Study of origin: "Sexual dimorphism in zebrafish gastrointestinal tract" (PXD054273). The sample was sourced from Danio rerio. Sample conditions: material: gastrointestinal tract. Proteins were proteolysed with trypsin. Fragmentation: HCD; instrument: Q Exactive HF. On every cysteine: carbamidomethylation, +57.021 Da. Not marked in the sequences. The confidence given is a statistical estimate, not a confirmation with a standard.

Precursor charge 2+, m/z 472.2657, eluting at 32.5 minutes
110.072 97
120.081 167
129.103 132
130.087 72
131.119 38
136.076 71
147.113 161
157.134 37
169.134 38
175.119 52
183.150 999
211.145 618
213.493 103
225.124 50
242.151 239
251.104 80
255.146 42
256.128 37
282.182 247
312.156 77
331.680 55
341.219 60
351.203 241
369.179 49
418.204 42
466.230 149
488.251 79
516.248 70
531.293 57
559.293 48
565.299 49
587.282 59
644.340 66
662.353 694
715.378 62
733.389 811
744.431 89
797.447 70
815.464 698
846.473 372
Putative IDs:
1. PLAPVDGFK (high, 99%)
PTMs: none
Chemical formula: C45H70N10O12
Mass error: -0.7 ppm
Matched intensity: 71%
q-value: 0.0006
Protein match: Tenascin isoform X1 (tnca, A0AB32TRK9)
Organism: Danio rerio
Neutral mass: 942.517 Da
Residues the ladder does not order: G7-F8
Peak labels:
* 147.113 = y1
* 351.203 = y3
* 466.230 = y4
* 565.299 = y5
* 662.353 = y6
* 331.680 = y6 2+
* 733.389 = y7
* 846.473 = y8
* 211.145 = b2
* 282.182 = b3
* 129.103 = y1-H2O
* 130.087 = y1-NH3
* 644.340 = y6-H2O
* 715.378 = y7-H2O
* 183.150 = a2
* 312.156 = internal-PVD
* 369.179 = internal-PVDG
* 516.248 = internal-PVDGF
* 120.081 = Imm-F